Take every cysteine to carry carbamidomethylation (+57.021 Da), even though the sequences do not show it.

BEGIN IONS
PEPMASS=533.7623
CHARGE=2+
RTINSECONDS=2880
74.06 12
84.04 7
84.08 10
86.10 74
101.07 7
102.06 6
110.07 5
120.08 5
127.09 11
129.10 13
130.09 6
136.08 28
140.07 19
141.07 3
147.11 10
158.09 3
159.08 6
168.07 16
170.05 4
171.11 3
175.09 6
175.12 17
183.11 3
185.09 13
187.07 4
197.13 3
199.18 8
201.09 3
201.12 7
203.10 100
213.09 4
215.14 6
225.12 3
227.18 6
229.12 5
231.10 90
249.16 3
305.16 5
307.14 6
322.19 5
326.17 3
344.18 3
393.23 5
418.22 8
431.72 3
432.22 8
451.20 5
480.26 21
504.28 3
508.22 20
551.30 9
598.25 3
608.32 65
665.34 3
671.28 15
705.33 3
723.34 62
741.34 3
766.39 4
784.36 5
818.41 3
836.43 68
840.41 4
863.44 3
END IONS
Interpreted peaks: 175.12 (y_1 +R) | 322.19 (y_2 +F) | 393.23 (y_3 +A) | 480.26 (y_4 +S) | 551.30 (y_5 +A) | 608.32 (y_6 +G) | 723.34 (y_7 +D) | 836.43 (y_8 +L) | 231.10 (b_2 +TE) | 344.18 (b_3 +L) | 158.09 (y_1-NH3) | 305.16 (y_2-NH3) | 705.33 (y_7-H2O) | 818.41 (y_8-H2O) | 213.09 (b_2-H2O) | 326.17 (b_3-H2O) | 74.06 (a_1) | 203.10 (a_2) | 141.07 (internal-AS-H2O) | 159.08 (internal-AS) | 201.12 (internal-LD-CO) | 229.12 (internal-LD) | 84.04 (imm E-H2O) | 86.10 (imm L/I) | 102.06 (imm E) | 120.08 (imm F)
Rank 1: TELDGASAFR
Reliability: 0.99
Calculated mass: 1065.5091 Da | Matched intensity: 68% | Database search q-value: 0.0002 | Organism: Segatella baroniae | Measured neutral mass: 1065.510 Da | Residues whose order the peaks leave open: T1-E2

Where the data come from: The specimen is from Segatella baroniae B14. Sample conditions: strain: B14; material: cells; medium: M2-B. Proteins were cut into peptides with trypsin. Acquisition details: instrument Q Exactive HF, fragmentation HCD.